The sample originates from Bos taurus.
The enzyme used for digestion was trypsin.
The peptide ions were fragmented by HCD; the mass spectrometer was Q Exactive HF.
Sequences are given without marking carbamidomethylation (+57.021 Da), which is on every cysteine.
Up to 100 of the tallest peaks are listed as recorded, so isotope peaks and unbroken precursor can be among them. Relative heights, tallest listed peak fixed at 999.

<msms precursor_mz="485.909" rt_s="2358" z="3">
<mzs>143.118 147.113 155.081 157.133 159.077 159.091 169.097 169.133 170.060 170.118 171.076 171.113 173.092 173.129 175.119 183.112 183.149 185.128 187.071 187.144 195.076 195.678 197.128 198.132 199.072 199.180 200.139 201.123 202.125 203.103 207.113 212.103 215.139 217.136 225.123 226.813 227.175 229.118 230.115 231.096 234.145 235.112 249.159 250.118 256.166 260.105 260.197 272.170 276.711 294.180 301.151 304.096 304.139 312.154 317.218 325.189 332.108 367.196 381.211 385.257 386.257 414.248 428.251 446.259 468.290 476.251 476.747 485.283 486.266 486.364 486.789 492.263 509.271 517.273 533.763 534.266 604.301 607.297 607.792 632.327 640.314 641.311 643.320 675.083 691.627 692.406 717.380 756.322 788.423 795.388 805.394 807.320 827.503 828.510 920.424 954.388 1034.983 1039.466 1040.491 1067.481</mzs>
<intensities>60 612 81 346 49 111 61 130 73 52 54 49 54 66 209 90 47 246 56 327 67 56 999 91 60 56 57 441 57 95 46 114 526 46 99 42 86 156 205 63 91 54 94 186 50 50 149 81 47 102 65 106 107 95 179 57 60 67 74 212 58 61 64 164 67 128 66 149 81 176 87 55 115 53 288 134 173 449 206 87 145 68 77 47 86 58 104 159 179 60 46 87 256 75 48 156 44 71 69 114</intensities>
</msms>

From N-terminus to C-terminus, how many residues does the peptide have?
12 residues long.

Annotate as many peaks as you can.
147.113 -> y1; 215.139 -> a2; 225.123 -> b2-H2O; 260.197 -> y2; 317.218 -> y3; 428.251 -> y4-H2O; 446.259 -> y4; 476.251 -> y8++; 533.763 -> y9++; 534.266 -> y9++ isotope; 607.297 -> y10++; 632.327 -> y6; 643.320 -> b5-H2O; 795.388 -> y7

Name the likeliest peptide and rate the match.
EIFDRYGEEGLK (prob. 0.99)

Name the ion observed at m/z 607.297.
The peak at m/z 607.297 is y10++: the last 10 residues (FDRYGEEGLK), charge 2+.

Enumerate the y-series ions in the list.
y1, y2, y3, y4, y6, y7, y8, y9 and y10.

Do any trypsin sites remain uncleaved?
The peptide has 1, after R5.